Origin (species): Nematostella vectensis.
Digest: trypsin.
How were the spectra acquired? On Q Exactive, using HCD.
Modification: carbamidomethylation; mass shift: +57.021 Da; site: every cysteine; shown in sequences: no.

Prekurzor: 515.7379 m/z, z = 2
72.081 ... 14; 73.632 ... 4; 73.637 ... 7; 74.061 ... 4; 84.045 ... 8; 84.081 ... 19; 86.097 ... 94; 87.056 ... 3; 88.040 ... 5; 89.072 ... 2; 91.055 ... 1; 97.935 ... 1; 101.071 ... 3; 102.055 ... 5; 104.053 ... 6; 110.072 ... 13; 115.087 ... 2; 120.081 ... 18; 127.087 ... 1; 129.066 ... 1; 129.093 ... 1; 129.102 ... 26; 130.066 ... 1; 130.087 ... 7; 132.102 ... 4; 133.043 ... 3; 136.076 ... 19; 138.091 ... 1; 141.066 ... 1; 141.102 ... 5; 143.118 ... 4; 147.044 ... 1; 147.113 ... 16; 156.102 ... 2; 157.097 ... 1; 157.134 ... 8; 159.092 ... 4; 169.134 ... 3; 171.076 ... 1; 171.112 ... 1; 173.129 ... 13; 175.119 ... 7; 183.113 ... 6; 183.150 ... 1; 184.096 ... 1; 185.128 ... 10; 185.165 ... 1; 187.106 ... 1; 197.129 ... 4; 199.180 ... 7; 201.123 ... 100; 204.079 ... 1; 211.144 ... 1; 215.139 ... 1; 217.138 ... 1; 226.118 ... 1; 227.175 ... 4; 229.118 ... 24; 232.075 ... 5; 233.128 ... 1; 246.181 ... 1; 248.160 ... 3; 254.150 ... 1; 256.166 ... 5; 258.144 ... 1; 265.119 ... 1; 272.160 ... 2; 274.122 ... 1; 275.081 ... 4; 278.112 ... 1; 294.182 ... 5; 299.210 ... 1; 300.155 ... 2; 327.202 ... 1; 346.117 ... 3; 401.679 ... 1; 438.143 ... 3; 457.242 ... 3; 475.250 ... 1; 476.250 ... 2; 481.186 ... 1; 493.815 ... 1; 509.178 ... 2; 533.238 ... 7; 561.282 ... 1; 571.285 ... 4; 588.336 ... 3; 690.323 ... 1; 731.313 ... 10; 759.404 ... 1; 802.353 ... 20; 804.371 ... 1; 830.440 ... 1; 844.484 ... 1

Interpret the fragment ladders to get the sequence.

The precursor at m/z 515.7379 with charge 2+ has a neutral mass of 1029.461 Da.

y series, reading in from the C-terminus, initial value water plus a proton (19.018):
y1 147.113: +128.095 = K
y2 294.182: +147.069 = F
y3 457.242: +163.060 = Y
y4 571.285: +114.043 = N
y5 731.313: +160.028 = C(+57.02)
y6 802.353: +71.040 = A
Going from the last y ion to the whole peptide (MH+): 228.12 = possibly D + L/I, or E + V

The b ions, taken from the N-terminus, build up from a proton (1.007):
b2 229.118: +228.111 = possibly D + L/I, or E + V, or M + P
b3 300.155: +71.037 = A

Reading, N- to C-terminus: <228.111>ACNYFK (unresolved stretches are given as masses).

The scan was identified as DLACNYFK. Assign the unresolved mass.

228.111 = DL (calculated 228.111)
The peptide's calculated mass is 1029.459 Da.

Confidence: 0.99
Peak identities:
  84.081 immonium K-NH3
  86.097 immonium L/I
  87.056 immonium N
  88.040 a1
  120.081 immonium F
  129.102 y1-H2O
  130.087 y1-NH3
  133.043 immonium C(cam)
  136.076 immonium Y
  147.113 y1
  157.134 int LA-CO
  185.128 int LA
  201.123 a2
  204.079 int AC-CO
  229.118 b2
  232.075 int AC
  272.160 a3
  275.081 int CN
  278.112 int NY
  294.182 y2
  300.155 b3
  346.117 int ACN
  401.679 y6^2
  438.143 int CNY
  457.242 y3
  509.178 int ACNY
  571.285 y4
  731.313 y5
  802.353 y6